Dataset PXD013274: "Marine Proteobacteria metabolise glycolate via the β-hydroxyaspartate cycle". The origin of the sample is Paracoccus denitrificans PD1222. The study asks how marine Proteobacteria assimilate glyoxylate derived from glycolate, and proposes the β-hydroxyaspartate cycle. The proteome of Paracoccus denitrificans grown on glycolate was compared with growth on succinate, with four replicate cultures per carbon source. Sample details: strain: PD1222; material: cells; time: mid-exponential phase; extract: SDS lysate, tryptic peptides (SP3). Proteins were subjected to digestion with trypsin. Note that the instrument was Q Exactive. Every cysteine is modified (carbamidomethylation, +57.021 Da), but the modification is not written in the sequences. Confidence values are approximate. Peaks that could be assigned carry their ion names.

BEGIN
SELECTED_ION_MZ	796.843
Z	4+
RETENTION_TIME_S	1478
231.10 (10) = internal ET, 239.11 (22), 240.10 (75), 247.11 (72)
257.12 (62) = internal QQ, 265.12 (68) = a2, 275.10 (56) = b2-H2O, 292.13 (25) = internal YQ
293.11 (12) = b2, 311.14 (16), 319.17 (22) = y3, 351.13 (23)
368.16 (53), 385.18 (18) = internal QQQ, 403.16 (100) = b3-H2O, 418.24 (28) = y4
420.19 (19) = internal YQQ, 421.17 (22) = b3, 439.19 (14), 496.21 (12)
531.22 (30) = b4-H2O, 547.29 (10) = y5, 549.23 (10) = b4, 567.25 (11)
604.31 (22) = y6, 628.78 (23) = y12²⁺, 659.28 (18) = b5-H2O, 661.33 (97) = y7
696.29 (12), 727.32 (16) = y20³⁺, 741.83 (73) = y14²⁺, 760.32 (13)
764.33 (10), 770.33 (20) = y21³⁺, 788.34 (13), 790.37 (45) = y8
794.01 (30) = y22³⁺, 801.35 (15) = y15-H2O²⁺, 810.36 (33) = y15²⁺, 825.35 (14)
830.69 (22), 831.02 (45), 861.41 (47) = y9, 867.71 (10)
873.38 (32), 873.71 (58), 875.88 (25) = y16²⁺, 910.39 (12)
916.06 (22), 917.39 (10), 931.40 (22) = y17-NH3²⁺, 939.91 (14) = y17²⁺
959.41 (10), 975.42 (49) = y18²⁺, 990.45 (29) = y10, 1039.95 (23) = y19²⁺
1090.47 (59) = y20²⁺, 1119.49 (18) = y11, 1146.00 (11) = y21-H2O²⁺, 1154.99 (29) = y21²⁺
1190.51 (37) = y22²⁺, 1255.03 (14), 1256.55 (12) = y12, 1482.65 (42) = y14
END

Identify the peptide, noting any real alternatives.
{"EYQQQQAETEAQMHPEHEEAEGGEVSGR": "firm"}

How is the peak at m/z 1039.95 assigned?
The m/z 1039.95 peak is y19²⁺, meaning the last 19 residues (EAQMHPEHEEAEGGEVSGR), charge 2+.

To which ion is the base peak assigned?
The ion observed at m/z 403.16 is b3-H2O. It represents the first 3 residues (EYQ), charge 1+ after loss of water.

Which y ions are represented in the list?
y3, y4, y5, y6, y7, y8, y9, y10, y11, y12, y14, y15, y16, y17, y18, y19, y20, y21 and y22.

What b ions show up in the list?
b2, b3 and b4.